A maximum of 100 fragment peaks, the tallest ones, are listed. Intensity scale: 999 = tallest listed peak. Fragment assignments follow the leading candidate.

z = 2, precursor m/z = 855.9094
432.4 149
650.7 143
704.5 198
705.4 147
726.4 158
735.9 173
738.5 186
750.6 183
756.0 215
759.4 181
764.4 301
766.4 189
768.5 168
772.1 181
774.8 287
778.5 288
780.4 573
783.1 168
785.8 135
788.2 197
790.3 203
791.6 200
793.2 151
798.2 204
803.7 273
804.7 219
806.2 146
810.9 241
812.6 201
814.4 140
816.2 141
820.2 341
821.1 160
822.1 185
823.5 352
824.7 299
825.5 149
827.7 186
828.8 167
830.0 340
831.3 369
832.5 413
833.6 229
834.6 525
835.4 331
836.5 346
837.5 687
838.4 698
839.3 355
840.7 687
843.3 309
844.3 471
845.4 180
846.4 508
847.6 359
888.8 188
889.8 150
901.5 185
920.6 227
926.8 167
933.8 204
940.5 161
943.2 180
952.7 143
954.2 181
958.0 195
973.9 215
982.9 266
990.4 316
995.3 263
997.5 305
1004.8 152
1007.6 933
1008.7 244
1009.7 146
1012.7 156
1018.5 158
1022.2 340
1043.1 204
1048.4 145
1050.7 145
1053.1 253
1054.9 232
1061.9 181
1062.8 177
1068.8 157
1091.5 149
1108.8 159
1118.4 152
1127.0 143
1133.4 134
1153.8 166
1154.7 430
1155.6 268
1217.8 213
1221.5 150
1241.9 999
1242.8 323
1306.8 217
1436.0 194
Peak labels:
| m/z | ion |
|---|---|
| 1007.6 | y9 |
| 1154.7 | y10 |
| 1241.9 | y11 |
| 827.7 | y15++ |
| 704.5 | b7 |
| 1306.8 | b13 |
| 791.6 | y7 or b8 |
| 920.6 | y8 or b9 |
| 1008.7 | y9 isotope |
| 1155.6 | y10 isotope |
| 1242.8 | y11 isotope |
Top hit: GALDLSFSEESVAEEK
P(correct): 0.99
Calculated monoisotopic mass: 1709.7996 Da
Precursor mass error: +2.7 ppm
Share of listed intensity explained: 16%
Cleavages seen: 5 of 15
Neutral mass: 1709.804 Da
Order not shown by the fragments: A2-L5, S8-A13, E14-K16

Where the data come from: Organism of origin: Selaginella moellendorffii. Proteins were digested with trypsin. Mass spectrometer used: Orbitrap Fusion Lumos. Fragment m/z values are accurate only to about 0.5.